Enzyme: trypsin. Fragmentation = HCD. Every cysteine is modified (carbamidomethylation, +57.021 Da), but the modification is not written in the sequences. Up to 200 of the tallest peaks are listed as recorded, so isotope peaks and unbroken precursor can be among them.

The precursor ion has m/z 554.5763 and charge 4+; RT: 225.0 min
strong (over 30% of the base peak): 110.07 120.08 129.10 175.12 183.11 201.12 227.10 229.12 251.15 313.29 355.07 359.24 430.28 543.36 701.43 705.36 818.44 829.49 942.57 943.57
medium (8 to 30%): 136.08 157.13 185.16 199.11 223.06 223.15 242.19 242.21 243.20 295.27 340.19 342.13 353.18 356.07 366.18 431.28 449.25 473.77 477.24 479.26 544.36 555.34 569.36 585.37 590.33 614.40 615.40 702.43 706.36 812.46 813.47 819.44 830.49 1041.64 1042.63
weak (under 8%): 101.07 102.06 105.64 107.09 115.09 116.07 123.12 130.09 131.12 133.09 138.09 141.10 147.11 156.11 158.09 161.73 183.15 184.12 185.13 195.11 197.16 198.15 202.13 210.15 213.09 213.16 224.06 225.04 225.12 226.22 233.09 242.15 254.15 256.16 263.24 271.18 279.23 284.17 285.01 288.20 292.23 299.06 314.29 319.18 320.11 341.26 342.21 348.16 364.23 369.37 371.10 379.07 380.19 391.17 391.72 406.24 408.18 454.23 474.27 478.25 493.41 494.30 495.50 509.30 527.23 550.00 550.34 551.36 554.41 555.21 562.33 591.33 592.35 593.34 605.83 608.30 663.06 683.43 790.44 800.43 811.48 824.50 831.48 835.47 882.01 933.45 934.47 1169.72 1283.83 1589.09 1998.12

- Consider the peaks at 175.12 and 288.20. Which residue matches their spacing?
  Gap: 113.08 | Match: leucine or isoleucine (L/I) | Residue mass: 113.08

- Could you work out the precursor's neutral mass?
  2214.276 Da, found by subtracting 1.00728 from the m/z and multiplying the difference by 4.

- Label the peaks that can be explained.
  175.12 → y1
288.20 → y2
359.24 → y3
430.28 → y4
543.36 → y5
614.40 → y6
701.43 → y7
829.49 → y8
942.57 → y9
1041.64 → y10
585.37 → y11^2
824.50 → y15^2
550.00 → y15^3
663.06 → y18^3
229.12 → b2
705.36 → b6
353.18 → b6^2
818.44 → b7
158.09 → y1-17
271.18 → y2-17
342.21 → y3-17
811.48 → y8-18
812.46 → y8-17
406.24 → y8-18^2
800.43 → b7-18
201.12 → a2
790.44 → a7
157.13 → int(AL-28)
185.13 → int(AL)
185.16 → int(VL-28)
199.11 → int(PE-28)
213.09 → int(DP)
213.16 → int(VL)
223.15 → int(LH-28)
227.10 → int(PE)
242.15 → int(LQ)
242.19 → int(IK)
251.15 → int(LH)
256.16 → int(ALA)
340.19 → int(PEL)
341.26 → int(IKV)
342.13 → int(DPE)
364.23 → int(LHL)
366.18 → int(HLD)
380.19 → int(ELH)
477.24 → int(PELH)
479.26 → int(LHLD)
590.33 → int(PELHL)
101.07 → Q immonium
102.06 → E immonium
110.07 → H immonium
202.13 → a2+i
431.28 → y4+i
478.25 → int(PELH)+i
544.36 → y5+i
550.34 → y15^3+i
591.33 → int(PELHL)+i
615.40 → y6+i
702.43 → y7+i
706.36 → b6+i
813.47 → y8-17+i
819.44 → b7+i
830.49 → y8+i
943.57 → y9+i

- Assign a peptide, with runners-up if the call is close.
  LDPELHLDIKVLQSALAAIR
Certainty: 0.99
Other contenders: n/a

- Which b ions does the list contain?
  b2, b6 and b7.

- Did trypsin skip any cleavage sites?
  Missed after K10; count 1.